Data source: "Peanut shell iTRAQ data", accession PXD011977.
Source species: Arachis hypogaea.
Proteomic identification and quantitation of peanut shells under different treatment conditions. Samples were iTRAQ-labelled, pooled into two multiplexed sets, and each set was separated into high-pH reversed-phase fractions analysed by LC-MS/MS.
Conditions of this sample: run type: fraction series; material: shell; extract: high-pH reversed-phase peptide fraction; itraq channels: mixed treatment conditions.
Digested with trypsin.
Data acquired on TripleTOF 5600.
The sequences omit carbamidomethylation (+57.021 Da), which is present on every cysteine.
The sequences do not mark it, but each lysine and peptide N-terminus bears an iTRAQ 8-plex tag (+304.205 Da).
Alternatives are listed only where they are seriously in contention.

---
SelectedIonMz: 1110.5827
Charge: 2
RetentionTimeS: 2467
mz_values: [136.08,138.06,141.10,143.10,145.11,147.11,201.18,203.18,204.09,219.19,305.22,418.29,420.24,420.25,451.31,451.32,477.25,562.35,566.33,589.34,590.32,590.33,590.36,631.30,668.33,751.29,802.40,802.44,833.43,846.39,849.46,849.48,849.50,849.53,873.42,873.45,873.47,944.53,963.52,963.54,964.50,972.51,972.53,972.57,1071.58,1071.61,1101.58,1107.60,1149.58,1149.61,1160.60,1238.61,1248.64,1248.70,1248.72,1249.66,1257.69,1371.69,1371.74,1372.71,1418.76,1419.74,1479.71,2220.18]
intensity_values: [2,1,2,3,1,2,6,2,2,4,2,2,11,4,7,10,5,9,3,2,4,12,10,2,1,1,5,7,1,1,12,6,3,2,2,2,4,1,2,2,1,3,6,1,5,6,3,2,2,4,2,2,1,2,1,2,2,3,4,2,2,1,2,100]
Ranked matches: {"DGLPDAVVWNPWDK": 0.99}
Modified residues: only the fixed ones | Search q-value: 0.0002 | Residues the ladder does not order: G2-L3, P4-D5, P11-D13
Peak assignments:
451.32,y1
849.48,y4
963.52,y5
1149.61,y6
1248.70,y7
1418.76,y9
420.24,b1
590.36,b3
802.44,b5
873.45,b6
972.53,b7
1071.61,b8
1257.69,b9
1371.74,b10
562.35,a3
1101.58,p-18^2